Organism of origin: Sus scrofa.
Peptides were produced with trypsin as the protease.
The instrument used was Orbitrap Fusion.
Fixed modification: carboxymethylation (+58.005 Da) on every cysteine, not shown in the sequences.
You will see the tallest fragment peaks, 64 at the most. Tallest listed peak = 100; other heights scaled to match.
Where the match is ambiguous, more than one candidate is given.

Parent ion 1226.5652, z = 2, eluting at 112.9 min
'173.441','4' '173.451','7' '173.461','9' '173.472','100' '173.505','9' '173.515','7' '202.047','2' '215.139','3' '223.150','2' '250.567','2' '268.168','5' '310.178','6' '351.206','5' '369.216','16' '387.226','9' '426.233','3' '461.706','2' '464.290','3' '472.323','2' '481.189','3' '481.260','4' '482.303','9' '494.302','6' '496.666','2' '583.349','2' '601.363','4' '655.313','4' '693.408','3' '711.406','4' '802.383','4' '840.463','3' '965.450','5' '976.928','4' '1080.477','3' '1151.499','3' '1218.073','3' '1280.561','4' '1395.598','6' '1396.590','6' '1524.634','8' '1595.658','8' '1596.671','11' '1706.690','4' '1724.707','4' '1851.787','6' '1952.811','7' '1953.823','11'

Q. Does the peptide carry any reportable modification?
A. No modification to report.

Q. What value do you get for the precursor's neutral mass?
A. By the relation M = (m/z − 1.00728) × 2, M is 2451.116 Da.

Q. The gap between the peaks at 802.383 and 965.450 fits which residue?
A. The match is tyrosine (Y): gap 163.067, residue mass 163.063.

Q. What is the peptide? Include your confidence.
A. ATLTITGAQAEDEADYFCALYK (0.99)

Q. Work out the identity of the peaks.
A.
ion	m/z
y2	310.18
y4	494.30
y5	655.31
y6	802.38
y7	965.45
y8	1080.48
y9	1151.50
y10	1280.56
y11	1395.60
y12	1524.63
y13	1595.66
y16	1851.79
y17	1952.81
y17(2+)	976.93
b4	387.23
b6	601.36
y14-NH3	1706.69
b3-H2O	268.17
b4-H2O	369.22
b5-H2O	482.30
b6-H2O	583.35
b8-H2O	711.41
b9-NH3	840.46
precursor-NH3(2+)	1218.07
y11+i	1396.59
y13+i	1596.67
y17+i	1953.82

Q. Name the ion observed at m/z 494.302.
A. The ion y4 gives the peak at m/z 494.302; it corresponds to the last 4 residues (ALYK), charge 1+.

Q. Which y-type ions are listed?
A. y2, y4, y5, y6, y7, y8, y9, y10, y11, y12, y13, y16 and y17.

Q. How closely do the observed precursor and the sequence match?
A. We calculate m/z 1226.5649, so the error is +0.3 ppm.